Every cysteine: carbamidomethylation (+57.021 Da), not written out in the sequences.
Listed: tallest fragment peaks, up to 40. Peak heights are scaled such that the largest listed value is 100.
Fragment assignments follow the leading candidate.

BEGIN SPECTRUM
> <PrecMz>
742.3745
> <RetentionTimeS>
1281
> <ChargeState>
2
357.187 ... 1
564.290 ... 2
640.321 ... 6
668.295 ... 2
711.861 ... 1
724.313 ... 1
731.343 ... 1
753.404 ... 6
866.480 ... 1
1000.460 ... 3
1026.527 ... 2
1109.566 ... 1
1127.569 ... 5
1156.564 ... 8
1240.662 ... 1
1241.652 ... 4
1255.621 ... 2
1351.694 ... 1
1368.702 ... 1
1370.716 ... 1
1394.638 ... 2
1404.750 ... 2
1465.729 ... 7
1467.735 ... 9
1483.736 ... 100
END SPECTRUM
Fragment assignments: y7 = 640.321, y8 = 753.404, y9 = 866.480, y10 = 1026.527, y11 = 1127.569, y11++ = 564.290, y12 = 1240.662, y13 = 1368.702, b6 = 731.343, y11-H2O = 1109.566, y13-NH3 = 1351.694, p = 1483.736
Rank 1: DQITCLLGHNGAGK (99%)
Modifications: only the fixed ones | Chemical formula: C61H102N20O21S | Share of listed intensity explained: 75% | Cleavages seen: 7 of 13 | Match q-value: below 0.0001 | Order taken from the database: G8-K14

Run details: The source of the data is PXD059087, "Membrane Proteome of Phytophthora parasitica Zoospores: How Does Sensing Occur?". The sample derives from Phytophthora nicotianae. Sample details: material: zoospore flagella membrane fraction; time: zoospore stage; medium: V8 liquid medium, then 2% water agar for 7 days, zoospores released in water; extract: membrane-enriched (Mem-PER), SDS-PAGE gel band in-gel tryptic digest. Protein digestion was performed with trypsin. Measurements were performed with timsTOF Pro as the instrument.